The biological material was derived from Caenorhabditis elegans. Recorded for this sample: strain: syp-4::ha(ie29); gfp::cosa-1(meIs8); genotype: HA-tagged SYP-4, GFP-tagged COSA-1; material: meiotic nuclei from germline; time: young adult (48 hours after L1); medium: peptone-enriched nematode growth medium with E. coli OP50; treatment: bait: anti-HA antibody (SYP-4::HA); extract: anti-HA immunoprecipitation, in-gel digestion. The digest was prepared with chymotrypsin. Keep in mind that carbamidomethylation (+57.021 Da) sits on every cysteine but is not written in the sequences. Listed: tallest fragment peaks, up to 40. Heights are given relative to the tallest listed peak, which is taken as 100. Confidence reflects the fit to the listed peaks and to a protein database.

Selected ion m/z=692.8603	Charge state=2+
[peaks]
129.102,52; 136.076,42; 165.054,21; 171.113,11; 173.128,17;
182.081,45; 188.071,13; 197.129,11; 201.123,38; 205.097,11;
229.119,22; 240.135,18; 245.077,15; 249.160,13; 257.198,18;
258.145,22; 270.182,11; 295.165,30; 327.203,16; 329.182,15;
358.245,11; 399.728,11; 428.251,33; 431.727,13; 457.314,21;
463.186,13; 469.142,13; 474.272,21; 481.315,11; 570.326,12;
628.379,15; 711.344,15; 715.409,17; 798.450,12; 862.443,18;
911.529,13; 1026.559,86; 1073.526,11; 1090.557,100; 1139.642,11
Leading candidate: KKTVGNSM[Oxidation]LDLY
Match probability: 0.99
Next best: -
Modifications: oxidation on M8
Chemical formula: C60H101N15O20S
Calculated monoisotopic mass: 1383.7068 Da
Mass error: -0.5 ppm
Backbone bonds with an ion: 8 of 11
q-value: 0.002
Protein match: NUC153 domain-containing protein (CELE_F58B3.4, Q20969)
Protein's organism: Caenorhabditis elegans
Stretches of unproven order: G5-N6, L9-D10
Annotated peaks: 136.076 Imm-Y; 182.081 y1; 240.135 int(TVG-18); 257.198 b2; 258.145 int(TVG); 295.165 y2; 358.245 b3; 431.727 b8(2+); 457.314 b4; 463.186 int(SM[Oxidation]LD); 628.379 b6; 715.409 b7; 798.450 b8-64; 862.443 b8; 911.529 b9-64; 1026.559 b10-64; 1073.526 b10-17; 1090.557 b10; 1139.642 b11-64